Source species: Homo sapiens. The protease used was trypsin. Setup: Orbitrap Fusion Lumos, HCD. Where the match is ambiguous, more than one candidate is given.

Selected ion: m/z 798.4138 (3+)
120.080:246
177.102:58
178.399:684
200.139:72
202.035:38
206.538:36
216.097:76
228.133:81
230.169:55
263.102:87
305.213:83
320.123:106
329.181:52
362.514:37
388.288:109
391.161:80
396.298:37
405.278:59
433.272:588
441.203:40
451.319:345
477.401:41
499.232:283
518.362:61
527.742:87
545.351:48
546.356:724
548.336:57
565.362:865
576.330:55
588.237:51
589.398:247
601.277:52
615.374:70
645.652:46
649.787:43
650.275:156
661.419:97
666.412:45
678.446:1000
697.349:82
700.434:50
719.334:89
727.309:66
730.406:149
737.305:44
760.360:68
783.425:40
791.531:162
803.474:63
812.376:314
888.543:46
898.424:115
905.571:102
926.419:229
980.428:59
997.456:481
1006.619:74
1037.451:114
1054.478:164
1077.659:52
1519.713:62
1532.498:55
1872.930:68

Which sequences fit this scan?
(+304.21)-QLC(+47.98)DNAGFDATNILNK(+304.21) (0.90)

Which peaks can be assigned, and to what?
y3+ (678.446), y2+ (565.362), b2+ (546.356), b1+ (433.272), b6+ (997.456), y1+ (451.319), b4+ (812.376), imm. F (120.080), b5+ (926.419), b7+ (1054.478), y4+ (791.531), a5+ (898.424), b7-NH3+ (1037.451), internal-GFD (320.123), y5+ (905.571), y3-NH3+ (661.419), internal-FD (263.102), cleaved tag (305.213), b3+ (697.349), internal-NI (228.133), internal-AGFD (391.161), internal-TN (216.097), y6+ (1006.619), internal-NI-CO (200.139), a2+ (518.362), b6-NH3+ (980.428), a1+ (405.278), y2-NH3+ (548.336), y7+ (1077.659), internal-TNI (329.181), y5-NH3+ (888.543)

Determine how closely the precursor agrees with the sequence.
m/z calculated: 798.4136. Resulting error: +0.3 ppm.

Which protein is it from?
T-complex protein 1 subunit eta (CCT7, Q99832), residues 448 to 463.

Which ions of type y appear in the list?
y1, y2, y3, y4, y5, y6 and y7.

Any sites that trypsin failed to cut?
No missed cleavages.